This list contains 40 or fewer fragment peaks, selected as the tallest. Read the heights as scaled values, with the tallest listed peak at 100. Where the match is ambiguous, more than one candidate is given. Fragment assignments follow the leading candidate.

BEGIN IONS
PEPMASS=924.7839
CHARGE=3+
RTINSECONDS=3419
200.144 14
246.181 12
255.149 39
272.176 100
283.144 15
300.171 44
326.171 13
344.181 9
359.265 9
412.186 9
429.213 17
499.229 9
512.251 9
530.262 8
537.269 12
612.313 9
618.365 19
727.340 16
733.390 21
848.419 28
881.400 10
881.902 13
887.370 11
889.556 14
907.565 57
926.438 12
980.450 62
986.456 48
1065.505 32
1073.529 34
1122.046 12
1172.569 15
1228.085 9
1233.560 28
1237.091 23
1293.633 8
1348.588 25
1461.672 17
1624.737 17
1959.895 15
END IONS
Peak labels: y2+ +VK at 246.181, y3+ +L at 359.265, y5+ +QM at 618.365, y6+ +D at 733.390, y7+ +N(deam) at 848.419, y9+ +PQ at 1073.529, y9++ at 537.269, y10+ +C(cam) at 1233.560, y11+ +D at 1348.588, y12+ +I at 1461.672, y13+ +Y at 1624.737, y14++ +H at 881.400, y16+ +PT at 1959.895, y16++ at 980.450, y18++ +GI at 1065.505, y19++ +L at 1122.046, y20++ +T at 1172.569, y21++ +E at 1237.091, y22++ +L at 1293.633, b2+ +WL at 300.171, b3+ +E at 429.213, b4+ +T at 530.262, y21-H2O++ at 1228.085, b4-H2O+ at 512.251, a2+ at 272.176, int. LET-H2O at 326.171, int. LET at 344.181, int. PTHY at 499.229, int. PTHYI at 612.313, int. PTHYID at 727.340, y14++ iso1 at 881.902
Rank 1: WLETLGIPTHYIDC(cam)PQN(deam)DQMLVK - 0.98
Molecular formula: C124H190N30O38S2
Monoisotopic mass: 2771.3299 Da
Error: -0.0 ppm
Explained intensity: 75%
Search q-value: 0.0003
From protein: Phosphoribosylaminoimidazole-succinocarboxamide synthase (purC, P73471)
Taxon: Synechocystis sp.
Measured neutral mass: 2771.330 Da
Order not fixed by the main ion series: G6-I7, P8-T9, P15-Q16, Q19-M20, V22-K23

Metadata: Organism of origin: Synechocystis sp. PCC 6803 substr. GT-I. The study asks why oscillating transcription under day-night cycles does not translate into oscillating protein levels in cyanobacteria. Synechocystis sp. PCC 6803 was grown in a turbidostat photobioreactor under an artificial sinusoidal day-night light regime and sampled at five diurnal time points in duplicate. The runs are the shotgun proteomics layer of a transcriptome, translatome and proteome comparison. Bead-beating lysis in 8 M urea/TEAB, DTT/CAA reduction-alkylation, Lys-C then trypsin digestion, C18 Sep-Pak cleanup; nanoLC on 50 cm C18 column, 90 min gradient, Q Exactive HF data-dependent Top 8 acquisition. enzyme=trypsin. The spectra come from Q Exactive HF, and fragmentation was by HCD.